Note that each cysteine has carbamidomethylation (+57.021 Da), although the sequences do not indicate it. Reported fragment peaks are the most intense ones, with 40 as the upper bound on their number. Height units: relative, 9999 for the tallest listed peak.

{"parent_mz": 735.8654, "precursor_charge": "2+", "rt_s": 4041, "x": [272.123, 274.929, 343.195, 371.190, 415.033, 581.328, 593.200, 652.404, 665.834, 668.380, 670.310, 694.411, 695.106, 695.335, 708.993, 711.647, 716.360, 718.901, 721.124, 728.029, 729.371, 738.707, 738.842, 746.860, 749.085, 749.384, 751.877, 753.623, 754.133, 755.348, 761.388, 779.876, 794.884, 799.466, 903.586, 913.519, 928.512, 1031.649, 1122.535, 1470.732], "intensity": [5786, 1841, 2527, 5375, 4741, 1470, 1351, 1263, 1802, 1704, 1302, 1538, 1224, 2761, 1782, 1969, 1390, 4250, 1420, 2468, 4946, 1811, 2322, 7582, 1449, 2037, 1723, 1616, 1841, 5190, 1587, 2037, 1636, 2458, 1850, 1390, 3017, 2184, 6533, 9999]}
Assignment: DVGVPIIALCDANN (prob. 0.80)
Peak labels: {"593.20": "y5", "272.12": "b3", "371.19": "b4", "581.33": "b6", "694.41": "b7", "343.20": "a4"}

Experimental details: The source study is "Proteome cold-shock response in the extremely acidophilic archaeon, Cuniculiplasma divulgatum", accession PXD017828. Source species: Cuniculiplasma divulgatum. Experimental condition: strain: S5 (JCM 30642T); material: cells; medium: modified DSMZ medium 88. Protein digestion was performed with trypsin.